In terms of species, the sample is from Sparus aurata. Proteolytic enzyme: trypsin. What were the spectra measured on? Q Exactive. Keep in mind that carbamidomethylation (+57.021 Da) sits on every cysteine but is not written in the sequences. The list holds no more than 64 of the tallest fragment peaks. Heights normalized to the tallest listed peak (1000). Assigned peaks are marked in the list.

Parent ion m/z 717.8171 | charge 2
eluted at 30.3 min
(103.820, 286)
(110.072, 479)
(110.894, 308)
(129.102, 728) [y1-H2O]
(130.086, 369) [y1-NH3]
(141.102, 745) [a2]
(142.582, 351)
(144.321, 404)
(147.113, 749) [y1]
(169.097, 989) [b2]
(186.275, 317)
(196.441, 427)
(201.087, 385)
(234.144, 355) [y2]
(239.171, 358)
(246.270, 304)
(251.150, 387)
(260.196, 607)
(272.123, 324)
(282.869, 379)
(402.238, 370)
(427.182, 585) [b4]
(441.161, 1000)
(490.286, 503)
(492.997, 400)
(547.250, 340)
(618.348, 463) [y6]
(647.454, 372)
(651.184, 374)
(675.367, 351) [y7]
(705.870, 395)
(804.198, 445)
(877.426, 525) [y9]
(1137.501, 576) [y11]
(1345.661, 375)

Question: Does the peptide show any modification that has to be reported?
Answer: No modifications to list.

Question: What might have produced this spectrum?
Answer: PAEEMDSGPISSSK
Certainty: 90%

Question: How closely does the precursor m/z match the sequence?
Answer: The calculated m/z is 717.8245, so the error is -10.3 ppm.

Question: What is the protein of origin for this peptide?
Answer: Caspase-3 (CASP3, A0A671VEE6), residues 30 to 43.

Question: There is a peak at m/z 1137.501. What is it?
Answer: That's y11 at m/z 1137.501, in other words the last 11 residues (EMDSGPISSSK), charge 1+.